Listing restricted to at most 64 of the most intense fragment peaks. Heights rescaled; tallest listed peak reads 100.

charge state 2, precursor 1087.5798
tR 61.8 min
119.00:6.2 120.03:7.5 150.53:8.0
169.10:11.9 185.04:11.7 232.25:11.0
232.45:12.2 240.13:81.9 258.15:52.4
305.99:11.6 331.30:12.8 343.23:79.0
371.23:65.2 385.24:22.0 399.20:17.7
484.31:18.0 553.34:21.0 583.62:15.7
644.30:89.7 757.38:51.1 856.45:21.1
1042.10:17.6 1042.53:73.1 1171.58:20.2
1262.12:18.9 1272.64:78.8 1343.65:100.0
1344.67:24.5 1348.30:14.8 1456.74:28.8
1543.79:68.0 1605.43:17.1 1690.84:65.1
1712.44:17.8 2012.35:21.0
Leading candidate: VSAIIFSLATEWVISTGHDK
P(correct): 0.99
Chemical formula: C100H156N24O30
Calculated mass: 2173.1419 Da
Explained intensity: 79%
Measured neutral mass: 2173.145 Da
Peak assignments:
119.00:6.2[unknown] 120.03:7.5[unknown] 150.53:8.0[unknown]
169.10:11.9[b2-H2O] 185.04:11.7[unknown] 232.25:11.0[unknown]
232.45:12.2[unknown] 240.13:81.9[b3-H2O] 258.15:52.4[b3]
305.99:11.6[unknown] 331.30:12.8[unknown] 343.23:79.0[a4]
371.23:65.2[b4] 385.24:22.0[internal-SAII] 399.20:17.7[y3]
484.31:18.0[b5] 553.34:21.0[unknown] 583.62:15.7[unknown]
644.30:89.7[y6] 757.38:51.1[y7] 856.45:21.1[y8]
1042.10:17.6[unknown] 1042.53:73.1[y9] 1171.58:20.2[y10]
1262.12:18.9[unknown] 1272.64:78.8[y11] 1343.65:100.0[y12]
1344.67:24.5[unknown] 1348.30:14.8[unknown] 1456.74:28.8[y13]
1543.79:68.0[y14] 1605.43:17.1[unknown] 1690.84:65.1[y15]
1712.44:17.8[unknown] 2012.35:21.0[unknown]

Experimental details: Sample organism: Homo sapiens. Proteolysis was carried out with trypsin. Peptides were fragmented with HCD.